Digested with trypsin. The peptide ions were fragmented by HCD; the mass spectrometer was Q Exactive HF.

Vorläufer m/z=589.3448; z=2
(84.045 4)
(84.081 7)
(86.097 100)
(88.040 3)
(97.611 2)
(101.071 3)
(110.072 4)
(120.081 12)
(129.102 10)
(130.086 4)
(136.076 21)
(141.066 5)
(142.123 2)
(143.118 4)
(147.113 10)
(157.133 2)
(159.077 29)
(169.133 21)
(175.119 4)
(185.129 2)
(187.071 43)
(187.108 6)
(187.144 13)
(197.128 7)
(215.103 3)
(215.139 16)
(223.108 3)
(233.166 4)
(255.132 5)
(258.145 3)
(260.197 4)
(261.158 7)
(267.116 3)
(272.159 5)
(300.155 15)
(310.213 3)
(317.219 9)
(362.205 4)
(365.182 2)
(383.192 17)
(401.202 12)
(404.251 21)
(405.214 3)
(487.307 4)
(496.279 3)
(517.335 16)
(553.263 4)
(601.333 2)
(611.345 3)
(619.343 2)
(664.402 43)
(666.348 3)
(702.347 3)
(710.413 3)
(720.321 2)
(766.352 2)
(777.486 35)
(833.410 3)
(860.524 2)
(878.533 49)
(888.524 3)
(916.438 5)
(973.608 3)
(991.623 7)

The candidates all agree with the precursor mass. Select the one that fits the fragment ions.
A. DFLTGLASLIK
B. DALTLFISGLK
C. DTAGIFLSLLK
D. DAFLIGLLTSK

Answer: B
Totals of matched b and y ions: 2 for A, 12 for B, 2 for C and 3 for D.

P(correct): 99%
Fragment assignments: Imm-K-NH3 (84.08), Imm-L/I (86.10), a1 (88.04), Imm-F (120.08), y1-H2O (129.10), y1-NH3 (130.09), y1 (147.11), int(AL-CO) (157.13), a2 (159.08), int(AL) (185.13), b2 (187.07), int(LT-CO) (187.14), int(LT-H2O) (197.13), int(LT) (215.14), int(LF-CO) (233.17), int(ISG) (258.15), y2 (260.20), int(LF) (261.16), a3 (272.16), b3 (300.16), y3 (317.22), int(TLF) (362.21), b4-H2O (383.19), b4 (401.20), y4 (404.25), int(FISG) (405.21), y9-H2O²⁺ (487.31), b5-H2O (496.28), y5 (517.34), y6 (664.40), y7 (777.49), y8-H2O (860.52), y8 (878.53), y9-H2O (973.61), y9 (991.62)